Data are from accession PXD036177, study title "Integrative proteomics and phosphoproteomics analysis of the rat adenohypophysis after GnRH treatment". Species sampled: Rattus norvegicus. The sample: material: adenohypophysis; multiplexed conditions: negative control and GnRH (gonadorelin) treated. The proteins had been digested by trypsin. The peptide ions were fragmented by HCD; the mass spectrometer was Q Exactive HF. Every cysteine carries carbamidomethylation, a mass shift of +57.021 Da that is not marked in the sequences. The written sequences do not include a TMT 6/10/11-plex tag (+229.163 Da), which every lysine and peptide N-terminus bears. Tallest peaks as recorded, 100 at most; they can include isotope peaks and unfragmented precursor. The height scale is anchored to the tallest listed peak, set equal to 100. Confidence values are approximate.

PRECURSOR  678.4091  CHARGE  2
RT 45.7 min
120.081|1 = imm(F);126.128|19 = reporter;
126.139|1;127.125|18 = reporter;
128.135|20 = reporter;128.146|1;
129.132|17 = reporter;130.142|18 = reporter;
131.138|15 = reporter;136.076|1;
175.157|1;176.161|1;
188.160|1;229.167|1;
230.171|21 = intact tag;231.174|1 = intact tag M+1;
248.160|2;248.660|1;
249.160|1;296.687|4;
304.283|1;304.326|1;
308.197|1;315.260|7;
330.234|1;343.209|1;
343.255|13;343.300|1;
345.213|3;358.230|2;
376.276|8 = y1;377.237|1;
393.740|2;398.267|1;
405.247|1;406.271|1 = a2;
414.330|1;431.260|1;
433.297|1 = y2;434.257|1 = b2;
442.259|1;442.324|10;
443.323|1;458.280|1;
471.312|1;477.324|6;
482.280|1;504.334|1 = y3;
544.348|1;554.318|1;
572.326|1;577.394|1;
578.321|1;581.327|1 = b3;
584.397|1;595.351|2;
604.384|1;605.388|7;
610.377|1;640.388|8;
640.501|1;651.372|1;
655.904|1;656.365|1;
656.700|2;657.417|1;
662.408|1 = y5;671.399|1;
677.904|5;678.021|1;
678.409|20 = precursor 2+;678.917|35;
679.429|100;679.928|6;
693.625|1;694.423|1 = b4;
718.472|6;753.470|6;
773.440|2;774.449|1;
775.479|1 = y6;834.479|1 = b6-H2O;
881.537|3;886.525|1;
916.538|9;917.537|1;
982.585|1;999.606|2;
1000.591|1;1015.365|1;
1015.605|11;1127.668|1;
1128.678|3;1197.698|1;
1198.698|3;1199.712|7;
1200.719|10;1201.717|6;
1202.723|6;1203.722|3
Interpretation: GFFLSAAGK
Match probability: 0.85
Next best: none found
Formula: C59[13C]8H104N12[15N]2O15 | Theoretical neutral mass: 1354.8015 Da | Precursor error: +1.6 ppm | From protein: tRNA-splicing endonuclease subunit Sen34 (Tsen34, A0ABK0L8H2) | Residues: 250-258 | Taxon: Rattus norvegicus | Neutral mass: 1354.804 Da